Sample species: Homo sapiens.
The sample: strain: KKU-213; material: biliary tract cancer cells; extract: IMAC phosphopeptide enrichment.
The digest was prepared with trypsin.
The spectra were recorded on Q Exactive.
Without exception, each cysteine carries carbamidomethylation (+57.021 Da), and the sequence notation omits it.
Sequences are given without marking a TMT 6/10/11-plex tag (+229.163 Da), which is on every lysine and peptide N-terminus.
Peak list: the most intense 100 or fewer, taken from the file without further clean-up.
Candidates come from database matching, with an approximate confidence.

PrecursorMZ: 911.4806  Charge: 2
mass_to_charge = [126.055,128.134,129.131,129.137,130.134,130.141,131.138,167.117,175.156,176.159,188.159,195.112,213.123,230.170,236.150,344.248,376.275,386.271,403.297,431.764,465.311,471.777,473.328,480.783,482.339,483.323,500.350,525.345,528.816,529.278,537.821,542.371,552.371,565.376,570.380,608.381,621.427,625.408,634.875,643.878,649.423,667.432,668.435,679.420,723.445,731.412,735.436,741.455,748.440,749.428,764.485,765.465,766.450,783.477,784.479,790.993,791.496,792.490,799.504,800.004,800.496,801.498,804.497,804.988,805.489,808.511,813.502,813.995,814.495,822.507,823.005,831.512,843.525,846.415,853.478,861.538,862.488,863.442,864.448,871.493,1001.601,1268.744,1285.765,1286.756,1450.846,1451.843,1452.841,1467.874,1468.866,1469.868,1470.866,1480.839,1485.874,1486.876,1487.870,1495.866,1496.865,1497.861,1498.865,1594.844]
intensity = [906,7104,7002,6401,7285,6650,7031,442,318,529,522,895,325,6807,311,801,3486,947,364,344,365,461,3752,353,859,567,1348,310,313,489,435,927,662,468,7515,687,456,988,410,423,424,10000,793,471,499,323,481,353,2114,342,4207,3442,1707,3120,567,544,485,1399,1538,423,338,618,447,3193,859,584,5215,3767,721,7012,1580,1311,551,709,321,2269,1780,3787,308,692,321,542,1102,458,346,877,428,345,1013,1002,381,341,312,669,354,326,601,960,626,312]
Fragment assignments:
376.275	y1
473.328	y2
570.380	y3
667.432	y4
764.485	y5
861.538	y6
386.271	b1
542.371	b2
552.371	y3-18
649.423	y4-18
1001.601	y8-98
525.345	b2-17
625.408	b3-98
863.442	b5-98
529.278	b7-98(2+)
862.488	p-98(2+)
230.170	cleaved tag
128.134	reporter ion
129.131	reporter ion
129.137	reporter ion
130.134	reporter ion
130.141	reporter ion
131.138	reporter ion
668.435	y4+i
864.448	b5-98+i
Candidate: RRT(ph)AS(ph)PPPPPK
Probability: 0.99
Runners-up: n/a
Elemental formula: C69[13C]8H132N20[15N]2O24P2
Error: -0.1 ppm
Backbone bonds with an ion: 8 of 10
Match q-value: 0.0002
Protein's organism: Homo sapiens
Precursor neutral mass: 1820.947 Da
Order taken from the database: T3-S5